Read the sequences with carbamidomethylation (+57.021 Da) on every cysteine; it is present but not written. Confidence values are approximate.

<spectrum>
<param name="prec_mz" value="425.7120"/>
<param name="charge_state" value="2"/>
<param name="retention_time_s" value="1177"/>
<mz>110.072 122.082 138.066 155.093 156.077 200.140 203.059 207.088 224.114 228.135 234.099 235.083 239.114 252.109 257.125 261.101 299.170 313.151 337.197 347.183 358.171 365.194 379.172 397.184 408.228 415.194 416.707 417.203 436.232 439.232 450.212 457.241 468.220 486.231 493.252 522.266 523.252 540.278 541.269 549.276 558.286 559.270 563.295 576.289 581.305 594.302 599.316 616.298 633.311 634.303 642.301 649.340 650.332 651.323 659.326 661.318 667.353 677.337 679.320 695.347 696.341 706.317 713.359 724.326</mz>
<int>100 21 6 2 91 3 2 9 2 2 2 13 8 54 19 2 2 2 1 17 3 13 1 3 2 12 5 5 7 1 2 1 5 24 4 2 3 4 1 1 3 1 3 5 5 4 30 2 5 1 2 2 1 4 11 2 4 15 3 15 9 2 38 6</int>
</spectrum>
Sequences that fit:
1) HNIAGTTH (0.99)
Elemental formula: C35H55N13O12; Monoisotopic mass: 849.4093 Da; Precursor mass error: +0.2 ppm; Protein: Tyrosine-protein phosphatase non-receptor type 12 (PTPN12, Q05209); Precursor neutral mass: 849.409 Da
Fragment annotation: imm. H 110.072; y1-H2O 138.066; y1 156.077; int NI-CO 200.140; a2 224.114; int NI 228.135; b2-H2O 234.099; b2-NH3 235.083; y2-H2O 239.114; b2 252.109; y2 257.125; int NIA 299.170; a3 337.197; b3-H2O 347.183; y3 358.171; b3 365.194; y4-H2O 397.184; y4 415.194; parent-H2O++ 416.707; parent-NH3++ 417.203; b4 436.232; y5-H2O 468.220; y5 486.231; b5 493.252; b6-H2O 576.289; y6-H2O 581.305; b6 594.302; y6 599.316; a7 667.353; b7-H2O 677.337; b7 695.347; y7 713.359

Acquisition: Taxon: Homo sapiens. Fragmentation used: HCD.